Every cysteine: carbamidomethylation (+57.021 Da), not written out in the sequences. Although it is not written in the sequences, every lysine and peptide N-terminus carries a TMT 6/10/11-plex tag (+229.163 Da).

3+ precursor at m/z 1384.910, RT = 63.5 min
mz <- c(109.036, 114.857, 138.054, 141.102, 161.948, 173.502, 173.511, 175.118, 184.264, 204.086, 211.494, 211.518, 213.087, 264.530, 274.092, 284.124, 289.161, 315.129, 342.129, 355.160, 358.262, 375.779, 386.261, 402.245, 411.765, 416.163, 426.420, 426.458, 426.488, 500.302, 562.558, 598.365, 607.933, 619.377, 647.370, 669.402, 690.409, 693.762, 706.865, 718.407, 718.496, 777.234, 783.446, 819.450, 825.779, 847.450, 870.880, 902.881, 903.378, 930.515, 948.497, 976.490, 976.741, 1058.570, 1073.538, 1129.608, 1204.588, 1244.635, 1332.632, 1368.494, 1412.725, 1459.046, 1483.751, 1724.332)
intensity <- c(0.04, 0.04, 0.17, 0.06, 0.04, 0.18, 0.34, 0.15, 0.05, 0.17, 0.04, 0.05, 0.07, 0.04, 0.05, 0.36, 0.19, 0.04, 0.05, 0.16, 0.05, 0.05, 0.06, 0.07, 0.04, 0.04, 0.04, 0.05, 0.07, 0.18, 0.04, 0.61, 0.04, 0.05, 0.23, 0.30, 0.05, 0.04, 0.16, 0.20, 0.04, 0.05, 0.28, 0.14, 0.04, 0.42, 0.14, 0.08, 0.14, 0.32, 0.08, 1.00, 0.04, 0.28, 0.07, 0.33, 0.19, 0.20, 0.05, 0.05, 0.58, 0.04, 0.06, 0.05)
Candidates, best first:
1. GVNFAEEPMQS(+79.97)DS(+79.97)EDGEEEEAAPADAGAFNAPVINR [firm, 99%]
Modifications: phosphorylation on S11 and phosphorylation on S13 | Chemical formula: C165[13C]4H257N44[15N]O71P2S | Calculated monoisotopic mass: 4151.7184 Da | Bond coverage: 21 of 35 | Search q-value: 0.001 | Taxon: Homo sapiens | Measured neutral mass: 4151.708 Da | Residues whose order the peaks leave open: G1-V2, S11-A21, P23-A24, G27-A28, P32-V33
Fragment assignments: 175.12 y1, 284.12 int(PAD), 289.16 y2, 315.13 int(ADAG), 355.16 int(APAD), 358.26 a2, 386.26 b2, 402.25 y3, 500.30 b3, 598.37 y5, 619.38 a4, 647.37 b4, 669.40 y6, 690.41 a5, 706.87 y14^2, 718.41 b5, 783.45 y7, 819.45 a6, 847.45 b6, 930.52 y8, 948.50 a7, 976.49 b7, 1058.57 y10, 1073.54 b8, 1129.61 y11, 1204.59 b9, 1244.64 y12, 1332.63 b10, 1412.73 y14, 1483.75 y15

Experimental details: The origin of the sample is Homo sapiens. Recorded for this sample: material: pituitary tumour tissue; clinical group: non-functioning pituitary tumour; extract: TiO2 phosphopeptide enrichment; tmt channels: non-invasive/non-recurrent (126), invasive (127, 129), recurrent (130); fraction: bRPLC fraction 7. The protease used was trypsin. Recorded with HCD fragmentation (instrument: LTQ Orbitrap).